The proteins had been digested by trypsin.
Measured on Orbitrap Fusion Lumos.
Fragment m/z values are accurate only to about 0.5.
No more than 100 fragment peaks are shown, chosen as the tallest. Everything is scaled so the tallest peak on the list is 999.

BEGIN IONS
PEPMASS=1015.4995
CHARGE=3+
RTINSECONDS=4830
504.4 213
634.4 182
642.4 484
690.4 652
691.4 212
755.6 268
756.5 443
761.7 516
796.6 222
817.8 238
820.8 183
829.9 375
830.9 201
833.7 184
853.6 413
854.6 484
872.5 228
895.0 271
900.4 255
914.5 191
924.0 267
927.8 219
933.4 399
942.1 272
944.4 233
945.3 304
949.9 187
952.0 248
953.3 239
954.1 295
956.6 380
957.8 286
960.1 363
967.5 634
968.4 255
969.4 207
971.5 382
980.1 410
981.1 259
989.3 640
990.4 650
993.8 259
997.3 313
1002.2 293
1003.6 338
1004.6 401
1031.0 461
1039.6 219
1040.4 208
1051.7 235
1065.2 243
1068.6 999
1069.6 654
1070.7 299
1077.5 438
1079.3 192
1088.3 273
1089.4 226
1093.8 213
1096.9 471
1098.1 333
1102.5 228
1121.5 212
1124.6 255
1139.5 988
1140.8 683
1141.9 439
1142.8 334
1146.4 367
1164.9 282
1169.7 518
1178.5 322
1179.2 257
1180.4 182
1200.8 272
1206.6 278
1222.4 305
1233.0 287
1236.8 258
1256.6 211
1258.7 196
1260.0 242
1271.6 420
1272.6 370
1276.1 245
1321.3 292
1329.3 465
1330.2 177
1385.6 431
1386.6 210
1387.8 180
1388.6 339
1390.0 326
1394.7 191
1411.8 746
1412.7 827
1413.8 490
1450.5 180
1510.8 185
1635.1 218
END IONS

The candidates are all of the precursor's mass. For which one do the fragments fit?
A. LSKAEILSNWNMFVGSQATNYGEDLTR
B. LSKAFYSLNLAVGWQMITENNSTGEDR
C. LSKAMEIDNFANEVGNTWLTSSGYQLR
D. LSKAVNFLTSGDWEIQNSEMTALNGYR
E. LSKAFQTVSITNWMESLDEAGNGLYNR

LSKAEILSNWNMFVGSQATNYGEDLTR, choice A. Counting the matched b and y ions gives 27 for A, 3 for B, 2 for C, 4 for D and 2 for E.

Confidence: 0.99
Labelled peaks: [(504.4, "y4"), (690.4, "y6"), (853.6, "y7"), (967.5, "y8"), (1068.6, "y9"), (1139.5, "y10"), (634.4, "y11 2+"), (1411.8, "y13"), (1510.8, "y14"), (895.0, "y16 2+"), (952.0, "y17 2+"), (1258.7, "y22 2+"), (642.4, "b6"), (755.6, "b7"), (956.6, "b9"), (1256.6, "b11"), (817.8, "b14 2+"), (989.3, "b18 2+"), (1039.6, "b19 2+"), (1096.9, "b20 2+"), (1178.5, "b21 2+"), (1206.6, "b22 2+"), (1385.6, "b25 2+"), (1394.7, "y13-NH3"), (1124.6, "b10-H2O"), (691.4, "y6 M+1"), (957.8, "b9 M+1"), (968.4, "y8 M+1"), (1069.6, "y9 M+1"), (1412.7, "y13 M+1")]